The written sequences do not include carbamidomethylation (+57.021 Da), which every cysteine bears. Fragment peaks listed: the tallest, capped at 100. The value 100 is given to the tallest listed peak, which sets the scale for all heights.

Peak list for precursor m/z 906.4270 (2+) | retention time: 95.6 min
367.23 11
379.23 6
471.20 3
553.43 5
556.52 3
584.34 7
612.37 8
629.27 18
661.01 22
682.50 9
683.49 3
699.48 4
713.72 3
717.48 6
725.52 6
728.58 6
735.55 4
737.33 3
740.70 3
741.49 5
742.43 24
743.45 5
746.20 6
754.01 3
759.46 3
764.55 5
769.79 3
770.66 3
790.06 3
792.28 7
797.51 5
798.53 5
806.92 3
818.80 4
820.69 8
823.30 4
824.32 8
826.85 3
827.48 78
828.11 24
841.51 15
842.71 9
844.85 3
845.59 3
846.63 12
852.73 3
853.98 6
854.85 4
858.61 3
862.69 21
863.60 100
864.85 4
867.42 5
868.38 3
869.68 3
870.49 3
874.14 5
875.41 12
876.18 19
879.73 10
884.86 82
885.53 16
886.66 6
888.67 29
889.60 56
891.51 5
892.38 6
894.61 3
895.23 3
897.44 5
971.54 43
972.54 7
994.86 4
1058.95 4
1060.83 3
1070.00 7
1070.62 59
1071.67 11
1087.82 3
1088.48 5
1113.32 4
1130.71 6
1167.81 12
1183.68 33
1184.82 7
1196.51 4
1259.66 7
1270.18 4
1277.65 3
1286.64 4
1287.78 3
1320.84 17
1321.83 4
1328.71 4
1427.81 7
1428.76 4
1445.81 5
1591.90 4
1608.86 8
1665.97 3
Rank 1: (carb)-DYGLHIVSSDESVYGK (0.80)
Observed mass: 1810.839 Da
Matched peaks:
m/z 367.23: y3 +YGK
m/z 553.43: y5 +SV
m/z 682.50: y6 +E
m/z 797.51: y7 +D
m/z 971.54: y9 +SS
m/z 1070.62: y10 +V
m/z 1183.68: y11 +I
m/z 1320.84: y12 +H
m/z 661.01: y12 2+
m/z 717.48: y13 2+ +L
m/z 827.48: y15 2+ +YG
m/z 379.23: b3 +(carb)-DYG
m/z 629.27: b5 +LH
m/z 742.43: b6 +I
m/z 841.51: b7 +V
m/z 1130.71: b10 +SSD
m/z 1259.66: b11 +E
m/z 1445.81: b13 +SV
m/z 1608.86: b14 +Y
m/z 1665.97: b15 +G
m/z 867.42: y8-NH3
m/z 612.37: b5-NH3
m/z 1328.71: b12-H2O
m/z 1427.81: b13-H2O
m/z 683.49: y6 isotope
m/z 743.45: b6 isotope
m/z 868.38: y8-NH3 isotope
m/z 972.54: y9 isotope
m/z 1071.67: y10 isotope
m/z 1184.82: y11 isotope
m/z 1321.83: y12 isotope
m/z 1428.76: b13-H2O isotope

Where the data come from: The sample was obtained from Bacillus subtilis subsp. subtilis str. 168. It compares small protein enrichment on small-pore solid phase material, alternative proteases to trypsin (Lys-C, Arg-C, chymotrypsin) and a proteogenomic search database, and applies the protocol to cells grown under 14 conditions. Recorded for this sample: strain: 168 trp+; material: cells; extract: Lys-C digest; method: LTQ Orbitrap Elite, CID. Peptides were generated by digestion with trypsin. Tandem mass spectra were obtained by CID. Fragment m/z values are accurate only to about 0.5.